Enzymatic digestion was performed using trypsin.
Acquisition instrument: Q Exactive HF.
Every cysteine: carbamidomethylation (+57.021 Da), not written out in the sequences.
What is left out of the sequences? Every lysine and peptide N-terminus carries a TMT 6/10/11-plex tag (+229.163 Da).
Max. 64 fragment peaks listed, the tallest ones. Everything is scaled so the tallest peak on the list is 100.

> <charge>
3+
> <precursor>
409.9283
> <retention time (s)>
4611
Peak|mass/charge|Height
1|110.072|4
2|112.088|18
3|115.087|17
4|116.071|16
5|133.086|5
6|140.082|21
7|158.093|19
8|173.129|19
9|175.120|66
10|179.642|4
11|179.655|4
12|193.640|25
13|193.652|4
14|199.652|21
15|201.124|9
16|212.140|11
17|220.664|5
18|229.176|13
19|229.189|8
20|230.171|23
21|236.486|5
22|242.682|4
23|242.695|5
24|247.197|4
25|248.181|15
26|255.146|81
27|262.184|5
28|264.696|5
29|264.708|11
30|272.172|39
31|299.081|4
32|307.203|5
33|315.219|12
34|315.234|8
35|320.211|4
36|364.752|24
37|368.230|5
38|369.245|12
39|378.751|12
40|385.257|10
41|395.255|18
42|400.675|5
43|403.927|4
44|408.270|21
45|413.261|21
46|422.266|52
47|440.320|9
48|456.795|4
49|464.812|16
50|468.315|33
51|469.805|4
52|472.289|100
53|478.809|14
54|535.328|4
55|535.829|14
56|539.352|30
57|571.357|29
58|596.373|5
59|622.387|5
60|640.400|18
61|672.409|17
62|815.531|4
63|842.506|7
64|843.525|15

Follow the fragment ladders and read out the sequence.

Charge 3+ and m/z 409.9283 put the neutral mass of the precursor at 1226.763 Da.

With water plus a proton (19.018) as the starting point, the y ladder from the C-terminus reads:
y1 175.120: +156.102 = R
y2 272.172: +97.052 = P
y3 385.257: +113.085 = L/I
y4 472.289: +87.032 = S
y5 571.357: +99.068 = V
y6 672.409: +101.052 = T
y8 842.506: +170.097 = possibly A + V, or G + L/I (order not shown)
Step from the last y ion to MH+: 385.26 = R with the terminal +229.16

The steps fix R[170.097]TVSLPR, where a mass stands for residues that they leave open. L = Leu or Ile.

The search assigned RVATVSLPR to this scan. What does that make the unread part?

170.097 = VA (calculated 170.106)
The peptide's calculated mass is 1226.766 Da.

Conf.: 99%
Peak identities: [(472.289, "y4"), (255.146, "y2-NH3"), (175.120, "y1"), (422.266, "b6^2"), (272.172, "y2"), (468.315, "b2-NH3"), (539.352, "b3-NH3"), (571.357, "y5"), (193.640, "b1^2"), (230.171, "cleaved tag"), (413.261, "b6-H2O^2"), (173.129, "internal-TV-CO"), (158.093, "y1-NH3"), (112.088, "imm. R-NH3"), (640.400, "b4-NH3"), (672.409, "y6"), (843.525, "b6"), (478.809, "b7^2"), (378.751, "b5^2"), (385.257, "y3"), (201.124, "internal-TV"), (842.506, "y8"), (368.230, "y3-NH3"), (469.805, "b7-H2O^2"), (320.211, "b4-H2O^2"), (403.927, "prec-H2O^3"), (815.531, "a6")]